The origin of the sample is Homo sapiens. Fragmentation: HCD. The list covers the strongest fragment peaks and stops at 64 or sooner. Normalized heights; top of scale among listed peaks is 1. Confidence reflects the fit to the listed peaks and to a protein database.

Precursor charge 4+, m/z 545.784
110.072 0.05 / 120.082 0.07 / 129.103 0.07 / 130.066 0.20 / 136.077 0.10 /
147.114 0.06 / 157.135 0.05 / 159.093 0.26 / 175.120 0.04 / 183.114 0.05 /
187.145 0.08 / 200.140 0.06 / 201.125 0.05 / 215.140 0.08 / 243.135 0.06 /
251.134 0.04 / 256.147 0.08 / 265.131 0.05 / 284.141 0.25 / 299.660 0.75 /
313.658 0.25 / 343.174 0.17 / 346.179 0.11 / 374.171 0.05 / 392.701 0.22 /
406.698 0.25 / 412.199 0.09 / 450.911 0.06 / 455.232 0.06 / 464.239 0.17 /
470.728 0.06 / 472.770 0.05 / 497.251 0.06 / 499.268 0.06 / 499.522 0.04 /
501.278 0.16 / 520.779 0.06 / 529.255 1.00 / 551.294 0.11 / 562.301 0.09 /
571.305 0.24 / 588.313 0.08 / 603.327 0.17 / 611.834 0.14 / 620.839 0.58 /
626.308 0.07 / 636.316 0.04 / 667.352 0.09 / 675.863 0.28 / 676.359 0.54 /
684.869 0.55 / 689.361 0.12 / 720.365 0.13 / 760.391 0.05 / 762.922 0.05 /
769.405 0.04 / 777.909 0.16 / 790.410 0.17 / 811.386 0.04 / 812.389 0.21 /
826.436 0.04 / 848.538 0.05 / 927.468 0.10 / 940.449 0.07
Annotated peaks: 110.072 [imm(H)], 159.093 [imm(W)], 175.120 [y(1)], 183.114 [internal-VT-H2O], 187.145 [internal-TL-CO], 201.125 [internal-VT], 215.140 [internal-TL], 256.147 [internal-WP-CO], 265.131 [b(4)(2+)], 284.141 [internal-WP], 313.658 [b(5)(2+)], 343.174 [b(3)], 406.698 [b(6)(2+)], 412.199 [internal-PWQ], 455.232 [y(8)-H2O(2+)], 464.239 [y(8)(2+)], 470.728 [b(7)(2+)], 501.278 [y(4)], 520.779 [y(9)(2+)], 529.255 [b(4)], 551.294 [y(14)(3+)], 562.301 [y(10)-H2O(2+)], 571.305 [y(10)(2+)], 588.313 [y(5)], 611.834 [y(11)-H2O(2+)], 620.839 [y(11)(2+)], 626.308 [b(5)], 675.863 [y(12)-H2O(2+)], 676.359 [y(12)-NH3(2+)], 684.869 [y(12)(2+)], 689.361 [y(6)], 777.909 [y(13)(2+)], 790.410 [y(7)], 812.389 [b(6)], 826.436 [y(14)(2+)], 927.468 [y(8)], 940.449 [b(7)]
Hits:
- RGEWPWQVTLHTTSPTQR, very strong, 99%
Theoretical neutral mass: 2179.0923 Da
Bonds covered: 13 of 17
Protein: Coagulation factor XI (F11, P03951)
Location: 396-413
Neutral mass: 2179.107 Da